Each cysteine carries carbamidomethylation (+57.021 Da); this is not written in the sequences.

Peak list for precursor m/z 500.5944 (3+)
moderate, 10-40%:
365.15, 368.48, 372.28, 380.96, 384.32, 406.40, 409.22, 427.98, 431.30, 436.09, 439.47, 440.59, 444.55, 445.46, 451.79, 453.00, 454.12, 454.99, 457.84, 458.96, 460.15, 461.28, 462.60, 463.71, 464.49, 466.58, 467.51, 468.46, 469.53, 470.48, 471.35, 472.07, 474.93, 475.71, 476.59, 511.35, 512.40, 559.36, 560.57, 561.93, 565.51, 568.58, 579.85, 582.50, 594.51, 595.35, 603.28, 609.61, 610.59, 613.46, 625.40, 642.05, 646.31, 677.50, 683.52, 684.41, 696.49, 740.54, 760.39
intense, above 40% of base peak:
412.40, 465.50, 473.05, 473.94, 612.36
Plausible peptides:
  RVGVVTAGNSGHM(+15.99)AK (confidence 99%)
Theoretical neutral mass: 1498.7674 Da | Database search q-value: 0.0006 | Taxon: Pseudomonas putida
Ion assignments:
  612.36 b6+
  412.40 b4+
  559.36 y5+
  471.35 b10++
  594.51 y12++ or b6-H2O+
  646.31 y6+
  511.35 b5+
  642.05 b13++
  683.52 b7+
  409.22 y8++
  568.58 b12++
  365.15 y3+
  677.50 b14++
  380.96 y7++
  427.98 b9++
  740.54 b8+
  613.46 b6+ isotope
  760.39 y7+

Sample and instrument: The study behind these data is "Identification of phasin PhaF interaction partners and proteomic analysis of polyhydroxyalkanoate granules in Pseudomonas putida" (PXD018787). The sample analysed here came from Pseudomonas putida KT2440. Sample conditions: strain: KT2440; material: PHA granules; medium: M63 nitrogen-limited minimal medium with 15 mM sodium octanoate; time: 24 hours; extract: sucrose gradient granule isolation. Proteins were subjected to digestion with trypsin. Instrument and fragmentation method: LTQ Orbitrap Velos, CID. MS2 resolution: low (0.5 m/z tolerance).